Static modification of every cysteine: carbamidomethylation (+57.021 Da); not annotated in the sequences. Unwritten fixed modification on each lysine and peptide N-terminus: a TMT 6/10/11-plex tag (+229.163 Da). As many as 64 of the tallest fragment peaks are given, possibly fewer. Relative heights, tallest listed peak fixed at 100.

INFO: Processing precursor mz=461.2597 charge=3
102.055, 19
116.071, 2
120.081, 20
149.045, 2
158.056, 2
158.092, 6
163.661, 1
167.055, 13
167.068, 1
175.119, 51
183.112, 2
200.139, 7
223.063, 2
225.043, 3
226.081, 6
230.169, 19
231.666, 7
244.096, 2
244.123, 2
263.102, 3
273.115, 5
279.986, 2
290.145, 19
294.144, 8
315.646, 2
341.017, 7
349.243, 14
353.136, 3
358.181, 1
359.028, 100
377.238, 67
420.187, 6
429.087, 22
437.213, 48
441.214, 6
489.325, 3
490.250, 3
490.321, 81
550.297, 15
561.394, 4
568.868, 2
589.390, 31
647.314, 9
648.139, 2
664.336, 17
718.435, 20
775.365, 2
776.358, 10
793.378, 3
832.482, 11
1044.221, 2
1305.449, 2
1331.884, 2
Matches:
* FIVENLFDR	very high
PTMs: only the fixed ones; Molecular formula: C62[13C]4H101N14[15N]O17; Precursor mass error: -2.3 ppm; Share of listed intensity explained: 69%; Bonds covered: 8 of 8; Protein: TonB-dependent receptor (D0Y83_06845, A0A5P6NFF2); Protein positions: 959-967; Measured neutral mass: 1380.757 Da
Fragment annotation:
ion	m/z
immonium E	102.055
immonium F	120.081
y1-NH3	158.092
y1	175.119
whole tag	230.169
internal FD	263.102
y2-NH3	273.115
y2	290.145
a1	349.243
b1	377.238
y3-NH3	420.187
y3	437.213
b2	490.321
y4	550.297
a3	561.394
b3	589.390
y5-NH3	647.314
y5	664.336
b4	718.435
y6-H2O	775.365
y6-NH3	776.358
y6	793.378
b5	832.482

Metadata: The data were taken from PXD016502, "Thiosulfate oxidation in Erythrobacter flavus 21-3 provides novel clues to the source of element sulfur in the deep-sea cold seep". The biological source of the sample is Qipengyuania flava. Conditions of this sample: strain: 21-3; genome: CP032228; material: cells; genotype: wild type; medium: 2216E marine broth in artificial seawater. The digesting enzyme was trypsin. Run on Q Exactive Plus, fragmented with HCD.